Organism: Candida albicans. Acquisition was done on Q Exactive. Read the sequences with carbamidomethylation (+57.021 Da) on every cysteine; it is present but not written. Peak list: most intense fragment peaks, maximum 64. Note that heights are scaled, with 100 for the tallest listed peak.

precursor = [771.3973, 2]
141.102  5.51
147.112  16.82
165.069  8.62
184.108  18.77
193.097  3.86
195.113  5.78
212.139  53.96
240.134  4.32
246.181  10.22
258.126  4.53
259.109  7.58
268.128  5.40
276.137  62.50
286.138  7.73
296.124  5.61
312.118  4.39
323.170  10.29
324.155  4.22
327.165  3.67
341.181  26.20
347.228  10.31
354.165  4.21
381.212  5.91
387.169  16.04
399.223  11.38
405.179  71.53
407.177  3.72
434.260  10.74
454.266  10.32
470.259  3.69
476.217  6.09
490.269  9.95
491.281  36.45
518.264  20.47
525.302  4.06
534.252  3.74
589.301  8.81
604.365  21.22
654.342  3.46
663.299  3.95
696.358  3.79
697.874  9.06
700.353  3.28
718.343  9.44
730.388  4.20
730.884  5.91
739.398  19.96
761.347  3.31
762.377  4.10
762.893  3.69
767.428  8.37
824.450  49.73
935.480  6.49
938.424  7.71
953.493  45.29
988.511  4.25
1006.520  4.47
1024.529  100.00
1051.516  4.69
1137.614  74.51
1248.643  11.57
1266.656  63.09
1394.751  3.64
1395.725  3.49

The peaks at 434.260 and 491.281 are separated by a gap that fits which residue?
The step is 57.021; glycine (G) has residue mass 57.021 and matches it.

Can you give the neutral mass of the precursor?
1540.780 Da, calculated as (m/z − 1.00728) × 2.

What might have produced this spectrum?
M[Oxidation]KEIAEGYLGSTVK
Confidence: high, 99%
Could also be: none close

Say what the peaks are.
ion	m/z
y1	147.11
b2-CH4SO	212.14
y2	246.18
b2-H2O	258.13
b2-NH3	259.11
b2	276.14
b3-CH4SO	341.18
y3	347.23
b3-H2O	387.17
b3	405.18
y4	434.26
b4-CH4SO	454.27
a4	490.27
y5	491.28
b4	518.26
b5-CH4SO	525.30
b5	589.30
y6	604.37
b6-CH4SO	654.34
y13++	697.87
b6	718.34
prec-CH4SO++	739.40
y7	767.43
y8	824.45
y9-H2O	935.48
b8	938.42
y9	953.49
y10-H2O	1006.52
y10	1024.53
b9	1051.52
y11	1137.61
y12-H2O	1248.64
y12	1266.66
y13	1394.75

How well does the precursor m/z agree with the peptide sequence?
The mass error is -0.4 ppm, as the calculated m/z is 771.3976.